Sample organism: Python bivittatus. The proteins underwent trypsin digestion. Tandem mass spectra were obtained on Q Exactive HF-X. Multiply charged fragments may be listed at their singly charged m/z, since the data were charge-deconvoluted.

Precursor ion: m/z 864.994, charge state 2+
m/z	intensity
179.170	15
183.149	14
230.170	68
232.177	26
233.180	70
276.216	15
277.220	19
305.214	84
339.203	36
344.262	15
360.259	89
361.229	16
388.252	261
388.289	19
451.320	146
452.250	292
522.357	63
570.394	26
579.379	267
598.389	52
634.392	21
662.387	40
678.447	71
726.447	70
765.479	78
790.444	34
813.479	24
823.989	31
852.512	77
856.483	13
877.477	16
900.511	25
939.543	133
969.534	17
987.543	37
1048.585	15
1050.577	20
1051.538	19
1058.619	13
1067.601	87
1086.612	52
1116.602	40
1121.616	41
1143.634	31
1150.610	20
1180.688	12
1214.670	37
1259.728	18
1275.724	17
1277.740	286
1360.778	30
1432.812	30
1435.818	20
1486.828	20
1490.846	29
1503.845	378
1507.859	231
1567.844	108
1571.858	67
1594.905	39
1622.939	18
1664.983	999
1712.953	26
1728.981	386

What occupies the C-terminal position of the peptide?
K, lysine.

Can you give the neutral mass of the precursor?
With 1.00728 as the proton mass, (m/z − 1.00728) × 2 = 1727.973 Da.

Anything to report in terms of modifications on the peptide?
Yes. Present: a TMTpro tag on the N-terminus, oxidation on M1 and a TMTpro tag on K11.

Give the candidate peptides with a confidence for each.
[TMTpro]-M[Oxidation]PLQSSSVGAK[TMTpro]
How sure: 0.99
Alternatives: none

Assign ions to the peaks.
305.21 = tag ion, 339.20 = int(PLQ), 451.32 = y(1), 452.25 = b(1), 522.36 = y(2), 579.38 = y(3), 598.39 = b(3)-CH4SO, 634.39 = a(3), 662.39 = b(3), 678.45 = y(4), 726.45 = b(4)-CH4SO, 765.48 = y(5), 790.44 = b(4), 813.48 = b(5)-CH4SO, 852.51 = y(6), 856.48 = precursor-NH3++, 877.48 = b(5), 900.51 = b(6)-CH4SO, 939.54 = y(7), 987.54 = b(7)-CH4SO, 1050.58 = y(8)-NH3, 1051.54 = b(7), 1067.60 = y(8), 1086.61 = b(8)-CH4SO, 1143.63 = b(9)-CH4SO, 1150.61 = b(8), 1180.69 = y(9), 1214.67 = b(10)-CH4SO, 1259.73 = y(10)-H2O, 1277.74 = y(10), 1728.98 = precursor

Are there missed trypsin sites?
None were missed.

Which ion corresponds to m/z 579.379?
The signal at m/z 579.379 is annotated y(3): the last 3 residues (GAK), charge 1+.

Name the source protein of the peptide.
Methyl-CpG-binding protein 2 (MECP2, A0A9F5MRX6), residues 161 to 171.

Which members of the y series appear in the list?
y1, y2, y3, y4, y5, y6, y7, y8, y9 and y10.